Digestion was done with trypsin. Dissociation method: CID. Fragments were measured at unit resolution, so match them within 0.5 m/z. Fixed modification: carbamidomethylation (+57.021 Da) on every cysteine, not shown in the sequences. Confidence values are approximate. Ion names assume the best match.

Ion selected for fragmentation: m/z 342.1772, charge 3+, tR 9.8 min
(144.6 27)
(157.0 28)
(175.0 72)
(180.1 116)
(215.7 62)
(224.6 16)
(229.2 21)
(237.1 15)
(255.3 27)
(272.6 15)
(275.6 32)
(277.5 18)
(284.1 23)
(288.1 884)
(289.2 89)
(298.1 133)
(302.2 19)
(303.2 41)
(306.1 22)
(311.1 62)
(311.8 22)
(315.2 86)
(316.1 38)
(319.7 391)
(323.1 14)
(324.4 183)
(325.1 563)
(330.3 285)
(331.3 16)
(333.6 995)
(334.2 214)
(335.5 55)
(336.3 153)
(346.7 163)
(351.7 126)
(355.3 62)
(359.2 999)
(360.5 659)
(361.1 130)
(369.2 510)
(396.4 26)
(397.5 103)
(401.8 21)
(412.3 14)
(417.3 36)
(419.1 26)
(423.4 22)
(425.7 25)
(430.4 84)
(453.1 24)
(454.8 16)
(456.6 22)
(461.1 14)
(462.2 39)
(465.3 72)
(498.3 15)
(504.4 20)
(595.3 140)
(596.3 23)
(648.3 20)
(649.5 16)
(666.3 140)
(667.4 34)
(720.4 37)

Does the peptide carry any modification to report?
None.

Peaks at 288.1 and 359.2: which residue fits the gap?
Gap of 71.1 observed, consistent with residue mass 71.0 for alanine (A).

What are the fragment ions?
288.1: y(2) +IR, 359.2: y(3) +A, 180.1: y(3) 2+, 325.1: b(3) +NPL, 666.3: b(6) +PED, 333.6: b(6) 2+, 369.2: b(7) 2+ +A, 425.7: b(8) 2+ +I, 336.3: precursor-H2O 3+, 667.4: b(6) isotope

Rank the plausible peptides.
NPLPEDAIR [probable]

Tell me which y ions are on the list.
y2 and y3.

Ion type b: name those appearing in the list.
b3, b6, b7 and b8.